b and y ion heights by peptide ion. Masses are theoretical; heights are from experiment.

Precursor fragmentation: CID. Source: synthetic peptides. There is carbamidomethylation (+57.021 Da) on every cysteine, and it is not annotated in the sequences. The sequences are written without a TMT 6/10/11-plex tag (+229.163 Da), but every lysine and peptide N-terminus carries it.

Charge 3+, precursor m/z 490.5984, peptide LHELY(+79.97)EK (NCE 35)
240.66	11	b2(2+)
305.18	53	b3(2+)
343.25	9	b1
361.72	48	b4(2+)
376.28	100	y1
431.22	43	y4(2+)
480.31	41	b2
483.24	41	b5(2+)
505.32	45	y2
547.76	19	b6(2+)
564.27	3	y6(2+)
609.36	36	b3
722.44	6	b4
748.35	55	y3
861.43	5	y4

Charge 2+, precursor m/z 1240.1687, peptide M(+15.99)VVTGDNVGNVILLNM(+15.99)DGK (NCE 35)
433.30	66	y2
476.27	10	b2
548.32	7	y3
575.34	17	b3
676.39	10	b4
695.36	7	y4
809.40	34	y5
848.44	52	b6
922.49	34	y6
962.48	17	b7
1035.57	52	y7
1061.55	31	b8
1118.57	7	b9
1148.65	28	y8
1247.72	3	y9
1331.68	28	b11
1361.77	7	y10
1418.79	41	y11
1444.77	45	b12
1517.86	10	y12
1557.85	34	b13
1631.90	100	y13
1670.93	34	b14
1746.93	7	y14
1784.98	7	b15
1803.95	14	y15
1904.99	17	y16

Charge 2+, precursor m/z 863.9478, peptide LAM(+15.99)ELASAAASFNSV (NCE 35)
319.16	5	y3
343.25	3	b1
466.23	8	y4
553.26	36	y5
561.33	5	b3
624.30	36	y6
690.37	15	b4
695.34	95	y7
766.37	13	y8
803.45	21	b5
853.41	10	y9
874.49	33	b6
924.44	13	y10
961.52	18	b7
1032.56	69	b8
1037.53	3	y11
1103.60	85	b9
1174.63	100	b10
1261.67	33	b11
1384.64	3	y14
1408.73	8	b12

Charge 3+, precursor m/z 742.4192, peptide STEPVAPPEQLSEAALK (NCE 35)
376.28	96	y1
418.25	2	b2
489.36	74	y2
544.83	9	y8(2+)
547.29	32	b3
560.40	38	y3
609.35	4	y9(2+)
631.43	23	y4
644.35	49	b4
706.40	77	y11(2+)
760.48	11	y5
814.45	100	b6
839.98	11	y14(2+)
847.51	15	y6
904.50	4	y15(2+)
911.50	4	b7
960.59	9	y7
1008.56	4	b8
1088.65	2	y8
1137.60	4	b9
1314.75	4	y10
1378.74	4	b11

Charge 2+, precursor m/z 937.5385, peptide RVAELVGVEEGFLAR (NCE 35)
359.24	7	y3
386.27	20	b1
477.80	5	b7(2+)
485.34	5	b2
489.26	8	y9(2+)
506.31	4	y4
527.33	9	b8(2+)
556.38	15	b3
563.33	100	y5
591.86	12	b9(2+)
656.38	20	b10(2+)
659.85	2	y12(2+)
684.89	49	b11(2+)
685.42	74	b4
692.37	74	y6
695.37	1	y13(2+)
744.91	46	y14(2+)
758.42	53	b12(2+)
798.50	19	b5
814.96	28	b13(2+)
821.42	12	y7
850.48	45	b14(2+)
897.57	30	b6
920.48	49	y8
954.59	15	b7
977.51	44	y9
1053.66	24	b8
1076.57	27	y10
1182.70	73	b9
1189.66	91	y11
1311.75	67	b10
1318.70	13	y12
1368.77	16	b11
1389.74	29	y13
1488.81	55	y14
1515.84	15	b12
1628.92	13	b13
1699.96	36	b14

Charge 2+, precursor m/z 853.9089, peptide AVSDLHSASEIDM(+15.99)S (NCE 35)
301.21	4	b1
368.11	3	y3
400.28	4	b2
470.26	7	b7(2+)
481.20	3	y4
487.31	5	b3
496.70	10	y9(2+)
505.78	7	b8(2+)
549.29	8	b9(2+)
602.33	44	b4
610.24	2	y5
613.81	43	b10(2+)
654.27	1	y12(2+)
670.36	30	b11(2+)
697.27	7	y6
703.81	1	y13(2+)
715.42	23	b5
727.87	100	b12(2+)
768.31	4	y7
801.39	48	b13(2+)
939.51	11	b7
992.40	14	y9
1010.55	13	b8
1097.58	6	b9
1105.48	15	y10
1226.62	10	b10
1307.54	1	y12
1339.71	7	b11
1406.61	1	y13
1454.73	3	b12